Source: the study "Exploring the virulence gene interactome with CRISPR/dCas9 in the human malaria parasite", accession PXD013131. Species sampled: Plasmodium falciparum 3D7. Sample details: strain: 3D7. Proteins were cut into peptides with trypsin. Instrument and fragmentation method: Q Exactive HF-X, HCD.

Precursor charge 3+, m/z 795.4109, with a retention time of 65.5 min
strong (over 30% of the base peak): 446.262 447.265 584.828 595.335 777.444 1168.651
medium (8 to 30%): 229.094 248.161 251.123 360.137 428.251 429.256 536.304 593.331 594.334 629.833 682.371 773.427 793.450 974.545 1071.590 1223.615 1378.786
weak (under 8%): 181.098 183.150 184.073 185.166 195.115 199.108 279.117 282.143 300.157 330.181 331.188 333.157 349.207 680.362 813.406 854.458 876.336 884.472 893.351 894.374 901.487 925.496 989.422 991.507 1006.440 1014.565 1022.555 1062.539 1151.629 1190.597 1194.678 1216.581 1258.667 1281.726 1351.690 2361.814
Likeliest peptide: NNMYQQNIPLPPPINNFNKK [probable]
Modified residues: none; Elemental formula: C107H166N30O30S; Calculated monoisotopic mass: 2383.2107 Da; Bond coverage: 8 of 19; From protein: Uncharacterized protein (PF3D7_0813400, C0H4U5); Position in protein: 547-566
Explained peaks: 584.828 (y10++) | 1168.651 (y10) | 1071.590 (y9) | 229.094 (b2) | 536.304 (y9++) | 1378.786 (y12) | 974.545 (y8) | 360.137 (b3) | 1006.440 (b8) | 893.351 (b7) | 989.422 (b8-NH3) | 1151.629 (y10-NH3) | 876.336 (b7-NH3) | 1216.581 (b10) | 1281.726 (y11)